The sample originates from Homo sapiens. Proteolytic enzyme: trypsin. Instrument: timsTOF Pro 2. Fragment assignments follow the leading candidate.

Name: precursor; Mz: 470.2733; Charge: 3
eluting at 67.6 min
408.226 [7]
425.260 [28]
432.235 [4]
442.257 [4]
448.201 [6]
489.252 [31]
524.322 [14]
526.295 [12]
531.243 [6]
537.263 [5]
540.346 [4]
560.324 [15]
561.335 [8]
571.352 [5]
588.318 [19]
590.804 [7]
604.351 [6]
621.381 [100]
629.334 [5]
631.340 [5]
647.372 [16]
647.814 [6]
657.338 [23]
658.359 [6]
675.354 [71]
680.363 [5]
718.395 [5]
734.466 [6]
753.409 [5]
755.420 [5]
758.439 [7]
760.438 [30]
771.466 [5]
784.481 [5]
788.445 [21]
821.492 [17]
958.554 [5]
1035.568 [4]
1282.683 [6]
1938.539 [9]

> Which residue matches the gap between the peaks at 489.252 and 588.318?
Difference 99.066, in line with valine (V) (residue mass 99.068).

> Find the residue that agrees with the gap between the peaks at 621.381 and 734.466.
Gap of 113.085 observed, consistent with residue mass 113.084 for leucine or isoleucine (L/I).

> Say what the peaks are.
m/z 425.260: y_3
m/z 524.322: y_4
m/z 621.381: y_5
m/z 734.466: y_6
m/z 821.492: y_7
m/z 432.235: b_3
m/z 489.252: b_4
m/z 588.318: b_5
m/z 675.354: b_6
m/z 788.445: b_7
m/z 604.351: y_5-NH3
m/z 657.338: b_6-H2O
m/z 560.324: a_5
m/z 760.438: a_7

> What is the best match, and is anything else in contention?
* RFQGVSLPVHLR (confidence 0.99)

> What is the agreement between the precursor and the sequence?
The error is -8.4 ppm relative to the theoretical m/z of 470.2772.